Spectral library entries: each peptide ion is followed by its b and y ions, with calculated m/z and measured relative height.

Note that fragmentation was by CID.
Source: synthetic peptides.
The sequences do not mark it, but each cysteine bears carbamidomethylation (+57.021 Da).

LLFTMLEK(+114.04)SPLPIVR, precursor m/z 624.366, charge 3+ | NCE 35
-----
1) 227.175|14 = b2
2) 242.666|14 = y4^2
3) 274.187|4 = y2
4) 299.208|2 = y5^2
5) 347.734|23 = y6^2
6) 374.244|6 = b3
7) 387.271|4 = y3
8) 391.250|15 = y7^2
9) 475.292|8 = b4
10) 484.324|76 = y4
11) 512.319|17 = y8^2
12) 545.802|15 = b8^2
13) 576.840|15 = y9^2
14) 589.318|21 = b9^2
15) 597.408|22 = y5
16) 606.332|47 = b5
17) 633.382|12 = y10^2
18) 637.844|8 = b10^2
19) 694.461|91 = y6
20) 698.903|14 = y11^2
21) 719.416|15 = b6
22) 742.913|3 = b12^2
23) 749.427|33 = y12^2
24) 781.493|17 = y7
25) 799.455|3 = b13^2
26) 822.961|100 = y13^2
27) 848.459|14 = b7
28) 848.989|9 = b14^2
29) 879.503|6 = y14^2
30) 1090.597|6 = b8
31) 1177.629|10 = b9
-----

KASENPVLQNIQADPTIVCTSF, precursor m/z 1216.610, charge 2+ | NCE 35
-----
1) 416.214|1 = b4
2) 514.197|16 = y4
3) 530.257|5 = b5
4) 597.828|5 = b11^2
5) 613.265|17 = y5
6) 627.310|2 = b6
7) 697.375|1 = b13^2
8) 726.378|21 = b7
9) 754.889|1 = b14^2
10) 827.397|3 = y7
11) 839.462|31 = b8
12) 910.481|8 = b17^2
13) 924.450|84 = y8
14) 960.015|15 = b18^2
15) 967.521|35 = b9
16) 1039.476|31 = y9
17) 1081.564|16 = b10
18) 1090.554|11 = b20^2
19) 1110.514|14 = y10
20) 1134.070|12 = b21^2
21) 1194.648|51 = b11
22) 1238.572|16 = y11
23) 1322.706|29 = b12
24) 1351.656|8 = y12
25) 1393.743|50 = b13
26) 1465.699|18 = y13
27) 1508.770|100 = b14
28) 1593.758|15 = y14
29) 1605.823|1 = b15
30) 1706.871|18 = b16
31) 1819.955|39 = b17
32) 1902.963|10 = y17
33) 1919.023|25 = b18
-----

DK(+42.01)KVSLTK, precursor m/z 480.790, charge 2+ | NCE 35
-----
1) 147.113|2 = y1
2) 248.160|6 = y2
3) 286.140|14 = b2
4) 357.213|4 = b6^2
5) 361.245|2 = y3
6) 414.235|6 = b3
7) 423.276|100 = y7^2
8) 448.277|14 = y4
9) 513.303|6 = b4
10) 547.345|19 = y5
11) 600.335|2 = b5
12) 675.440|29 = y6
13) 713.419|5 = b6
14) 814.467|7 = b7
-----

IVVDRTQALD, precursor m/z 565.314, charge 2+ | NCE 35
-----
1) 213.160|11 = b2
2) 247.129|7 = y2
3) 312.228|2 = b3
4) 318.166|4 = y3
5) 406.735|1 = b7^2
6) 427.255|2 = b4
7) 442.253|24 = b8^2
8) 446.225|2 = y4
9) 459.238|10 = y8^2
10) 498.795|100 = b9^2
11) 508.772|1 = y9^2
12) 547.272|9 = y5
13) 583.356|5 = b5
14) 684.404|5 = b6
15) 703.373|3 = y6
16) 812.462|18 = b7
17) 818.400|10 = y7
18) 883.500|42 = b8
19) 917.469|52 = y8
20) 996.584|2 = b9
21) 1016.537|2 = y9
-----

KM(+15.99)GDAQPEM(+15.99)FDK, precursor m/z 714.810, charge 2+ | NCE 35
-----
1) 276.138|5 = b2
2) 372.671|11 = b7^2
3) 409.208|5 = y3
4) 448.186|16 = b4
5) 519.223|11 = b5
6) 556.244|11 = y4
7) 641.758|16 = b11^2
8) 647.282|32 = b6
9) 650.763|100 = y11^2
10) 782.339|74 = y6
11) 873.377|11 = b8
12) 981.435|37 = y8
13) 1153.483|37 = y10
14) 1282.508|37 = b11
15) 1300.518|21 = y11
-----

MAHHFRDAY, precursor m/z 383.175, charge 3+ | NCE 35
-----
1) 182.081|5 = y1
2) 203.085|2 = b2
3) 239.105|1 = b4^2
4) 253.118|2 = y2
5) 312.639|2 = b5^2
6) 340.144|2 = b3
7) 404.690|10 = y6^2
8) 448.203|5 = b7^2
9) 473.220|35 = y7^2
10) 483.722|11 = b8^2
11) 508.738|100 = y8^2
12) 524.246|1 = y4
13) 671.315|4 = y5
14) 808.374|5 = y6
-----

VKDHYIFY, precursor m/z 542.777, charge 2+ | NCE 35
-----
1) 182.081|11 = y1
2) 228.171|2 = b2
3) 329.150|40 = y2
4) 343.198|1 = b3
5) 378.706|3 = b6^2
6) 442.234|2 = y3
7) 452.240|100 = b7^2
8) 480.257|8 = b4
9) 493.243|6 = y7^2
10) 605.297|3 = y4
11) 643.320|7 = b5
12) 742.356|1 = y5
13) 756.404|52 = b6
14) 857.383|5 = y6
15) 903.472|30 = b7
16) 985.478|1 = y7
-----

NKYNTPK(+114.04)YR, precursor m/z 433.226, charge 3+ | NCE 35
-----
1) 175.119|2 = y1
2) 243.145|5 = b2
3) 311.153|13 = b5^2
4) 338.182|15 = y2
5) 339.190|100 = y4^2
6) 359.680|1 = b6^2
7) 389.714|40 = y5^2
8) 406.208|6 = b3
9) 446.735|2 = y6^2
10) 480.749|3 = b7^2
11) 520.251|14 = b4
12) 528.267|19 = y7^2
13) 562.280|2 = b8^2
14) 580.320|9 = y3
15) 592.315|15 = y8^2
16) 621.299|14 = b5
17) 677.373|35 = y4
18) 778.421|1 = y5
-----

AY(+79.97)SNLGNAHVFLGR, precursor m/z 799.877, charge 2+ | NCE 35
-----
1) 232.140|6 = y2
2) 315.074|13 = b2
3) 345.224|23 = y3
4) 400.232|3 = y7^2
5) 402.106|5 = b3
6) 457.254|4 = y8^2
7) 485.764|5 = y9^2
8) 492.293|100 = y4
9) 504.700|2 = b9^2
10) 516.149|14 = b4
11) 542.307|5 = y10^2
12) 554.235|1 = b10^2
13) 591.361|39 = y5
14) 599.328|17 = y11^2
15) 629.233|35 = b5
16) 642.844|27 = y12^2
17) 684.311|3 = b12^2
18) 686.255|7 = b6
19) 712.822|4 = b13^2
20) 728.420|53 = y6
21) 764.359|11 = y13^2
22) 871.335|14 = b8
23) 913.500|21 = y8
24) 970.522|92 = y9
25) 1008.393|28 = b9
26) 1083.606|21 = y10
27) 1107.462|56 = b10
28) 1197.649|6 = y11
29) 1254.530|22 = b11
30) 1284.681|2 = y12
31) 1367.614|29 = b12
32) 1424.636|6 = b13
-----

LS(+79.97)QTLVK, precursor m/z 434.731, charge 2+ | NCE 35
-----
1) 147.113|76 = y1
2) 246.181|61 = y2
3) 281.090|38 = b2
4) 294.689|4 = y5^2
5) 359.265|34 = y3
6) 409.148|5 = b3
7) 460.313|58 = y4
8) 510.196|5 = b4
9) 588.372|100 = y5
10) 623.280|8 = b5
11) 722.348|9 = b6
12) 755.370|72 = y6
-----

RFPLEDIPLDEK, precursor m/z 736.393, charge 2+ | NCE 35
-----
1) 276.155|17 = y2
2) 304.177|3 = b2
3) 391.182|8 = y3
4) 484.764|1 = b8^2
5) 504.266|2 = y4
6) 514.314|3 = b4
7) 584.808|3 = y10^2
8) 601.319|57 = y5
9) 643.356|9 = b5
10) 714.403|54 = y6
11) 758.383|100 = b6
12) 829.430|6 = y7
13) 871.467|75 = b7
14) 958.473|1 = y8
15) 968.520|2 = b8
16) 1081.604|16 = b9
17) 1168.610|4 = y10
18) 1196.631|72 = b10
19) 1315.678|3 = y11
20) 1325.674|17 = b11
-----

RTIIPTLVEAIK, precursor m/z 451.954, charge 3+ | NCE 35
-----
1) 371.240|40 = b3
2) 435.768|60 = y8^2
3) 484.324|100 = b4
4) 559.345|40 = y5
-----